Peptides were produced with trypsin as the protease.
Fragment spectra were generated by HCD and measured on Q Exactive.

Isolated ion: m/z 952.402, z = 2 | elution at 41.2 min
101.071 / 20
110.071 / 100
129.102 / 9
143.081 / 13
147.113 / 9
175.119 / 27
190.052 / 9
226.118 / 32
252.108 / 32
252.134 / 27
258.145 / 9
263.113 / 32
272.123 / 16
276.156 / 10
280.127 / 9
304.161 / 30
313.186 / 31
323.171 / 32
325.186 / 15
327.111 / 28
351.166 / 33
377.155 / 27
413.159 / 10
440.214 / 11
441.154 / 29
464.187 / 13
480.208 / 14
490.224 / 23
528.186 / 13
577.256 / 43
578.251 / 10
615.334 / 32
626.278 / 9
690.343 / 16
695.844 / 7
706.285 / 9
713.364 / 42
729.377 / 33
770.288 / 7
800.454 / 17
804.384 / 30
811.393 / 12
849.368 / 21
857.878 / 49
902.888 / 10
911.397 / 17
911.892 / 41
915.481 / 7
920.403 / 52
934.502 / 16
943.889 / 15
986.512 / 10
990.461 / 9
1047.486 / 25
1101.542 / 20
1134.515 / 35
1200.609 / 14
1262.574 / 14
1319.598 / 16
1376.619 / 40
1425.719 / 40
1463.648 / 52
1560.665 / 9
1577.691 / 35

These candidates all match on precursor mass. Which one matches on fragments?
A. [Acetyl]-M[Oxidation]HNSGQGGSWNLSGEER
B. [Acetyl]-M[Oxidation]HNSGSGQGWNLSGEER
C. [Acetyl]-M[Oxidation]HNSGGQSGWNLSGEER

Answer C: [Acetyl]-M[Oxidation]HNSGGQSGWNLSGEER.

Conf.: 99%
Marked peaks: 101.071 (Q immonium); 110.071 (H immonium); 175.119 (y1); 190.052 (b1); 252.108 (int(HN)); 258.145 (int(LSG)); 263.113 (b2-CH4SO); 304.161 (y2); 327.111 (b2); 377.155 (b3-CH4SO); 413.159 (a3); 441.154 (b3); 464.187 (b4-CH4SO); 490.224 (y4); 528.186 (b4); 577.256 (y5); 690.343 (y6); 706.285 (b7-CH4SO); 770.288 (b7); 804.384 (y7); 849.368 (y16-NH3²⁺); 857.878 (y16²⁺); 920.403 (p-CH4SO²⁺); 943.889 (p-NH3²⁺); 990.461 (y8); 1047.486 (y9); 1134.515 (y10); 1262.574 (y11); 1319.598 (y12); 1376.619 (y13); 1463.648 (y14); 1560.665 (y15-NH3); 1577.691 (y15)